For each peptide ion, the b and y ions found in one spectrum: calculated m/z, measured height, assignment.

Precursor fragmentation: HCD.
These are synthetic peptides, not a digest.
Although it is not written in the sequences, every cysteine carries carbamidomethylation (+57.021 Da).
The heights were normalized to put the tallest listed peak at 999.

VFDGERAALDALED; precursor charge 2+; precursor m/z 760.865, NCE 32
  [1145.559,999] <b11>
  [1074.521,685] <b10>
  [1258.643,465] <b12>
  [537.764,421] <b10^2>
  [263.087,239] <y2>
  [247.144,185] <b2>
  [959.495,180] <b9>
  [134.045,160] <y1>
  [846.410,153] <b8>
  [1274.586,109] <y12>
  [573.283,96] <b11^2>
  [1159.559,82] <y11>
  [376.171,78] <y3>
  [362.171,57] <b3>
  [704.336,56] <b6>
  [775.373,39] <b7>
  [423.709,34] <b8^2>
  [480.251,27] <b9^2>
  [973.495,22] <y9>
  [1421.654,20] <y13>
  [447.209,13] <y4>
  [580.283,8] <y11^2>
  [1102.537,8] <y10>
  [548.235,8] <b5>
  [675.320,6] <y6>
  [1387.685,6] <b13>

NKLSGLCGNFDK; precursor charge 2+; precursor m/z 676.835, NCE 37
  [997.441,999] <y9>
  [243.145,722] <b2>
  [356.229,573] <b3>
  [740.303,511] <y6>
  [1110.525,476] <y10>
  [580.273,469] <y5>
  [910.409,349] <y8>
  [409.208,325] <y3>
  [262.140,321] <y2>
  [147.113,266] <y1>
  [523.251,193] <y4>
  [853.387,114] <y7>
  [443.261,65] <b4>
  [619.814,53] <y11^2>
  [613.367,47] <b6>
  [500.283,34] <b5>
  [944.462,24] <b9>
  [830.419,22] <b8>
  [387.202,18] <b7^2>
  [773.397,12] <b7>
  [1206.557,9] <b11>
  [1238.620,9] <y11>

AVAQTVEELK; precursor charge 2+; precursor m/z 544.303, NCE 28
  [917.494,999] <y8>
  [171.113,706] <b2>
  [718.398,610] <y6>
  [518.282,401] <y4>
  [846.457,266] <y7>
  [147.113,261] <y1>
  [242.150,171] <b3>
  [459.251,169] <y8^2>
  [617.350,160] <y5>
  [260.197,107] <y2>
  [423.732,77] <y7^2>
  [471.256,48] <b5>
  [389.239,45] <y3>
  [508.785,39] <y9^2>
  [370.208,31] <b4>

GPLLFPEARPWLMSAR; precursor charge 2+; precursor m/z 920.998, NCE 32
  [268.166,999] <b3>
  [175.119,720] <y1>
  [860.445,517] <y7>
  [155.081,454] <b2>
  [544.295,379] <y9^2>
  [381.250,350] <b4>
  [657.343,264] <y11^2>
  [1313.678,257] <y11>
  [528.318,248] <b5>
  [730.877,209] <y12^2>
  [981.552,199] <b9>
  [1087.583,161] <y9>
  [1666.877,120] <b15>
  [787.419,116] <y13^2>
  [333.188,97] <y3>
  [1377.768,82] <b12>
  [754.413,70] <b7>
  [246.156,60] <y2>
  [1460.747,54] <y12>
  [892.487,45] <y15^2>

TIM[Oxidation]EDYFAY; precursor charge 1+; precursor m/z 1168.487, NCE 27
  [606.244,999] <b5>
  [769.307,719] <b6>
  [362.174,582] <b3>
  [916.376,319] <b7>
  [987.413,280] <b8>
  [491.217,251] <b4>
  [215.139,145] <b2>
  [400.187,51] <y3>
  [253.118,33] <y2>

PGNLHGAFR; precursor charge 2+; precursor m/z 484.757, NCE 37
  [587.305,999] <y5>
  [450.246,907] <y4>
  [175.119,901] <y1>
  [269.124,760] <b3>
  [871.453,699] <y8>
  [155.081,394] <b2>
  [294.156,339] <y5^2>
  [700.389,241] <y6>
  [814.432,109] <y7>
  [436.230,78] <y8^2>
  [407.720,69] <y7^2>

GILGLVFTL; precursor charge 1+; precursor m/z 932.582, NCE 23
  [553.371,999] <b6>
  [801.487,768] <b8>
  [700.439,639] <b7>
  [454.302,427] <b5>
  [762.476,160] <y7>
  [649.392,116] <y6>
  [341.218,111] <b4>

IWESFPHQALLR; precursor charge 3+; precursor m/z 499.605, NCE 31
  [417.751,999] <y7^2>
  [834.494,936] <y7>
  [599.322,380] <y10^2>
  [369.224,375] <y6^2>
  [600.383,370] <y5>
  [692.362,300] <y11^2>
  [472.324,234] <y4>
  [737.442,228] <y6>
  [534.801,227] <y9^2>
  [300.171,208] <b2>
  [1068.595,181] <y9>
  [175.119,149] <y1>
  [491.285,138] <y8^2>
  [981.563,73] <y8>
  [401.287,64] <y3>
  [288.203,55] <y2>
  [1197.637,42] <y10>
  [429.213,7] <b3>
  [1096.521,7] <b9>

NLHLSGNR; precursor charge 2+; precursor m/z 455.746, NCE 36
  [546.299,999] <y5>
  [433.215,799] <y4>
  [683.358,466] <y6>
  [342.183,453] <y6^2>
  [365.193,170] <b3>
  [175.119,158] <y1>
  [346.183,89] <y3>
  [228.134,13] <b2>
  [398.725,11] <y7^2>

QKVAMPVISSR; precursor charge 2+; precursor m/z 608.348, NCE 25
  [658.388,999] <y6>
  [959.534,594] <y9>
  [860.466,526] <y8>
  [789.429,228] <y7>
  [356.229,216] <b3>
  [544.318,89] <y10^2>
  [257.161,79] <b2>
  [349.183,66] <y3>
  [558.307,65] <b5>
  [427.266,34] <b4>
  [462.267,32] <y4>
  [175.119,23] <y1>
  [561.336,18] <y5>
  [395.218,10] <y7^2>
  [867.512,8] <b8>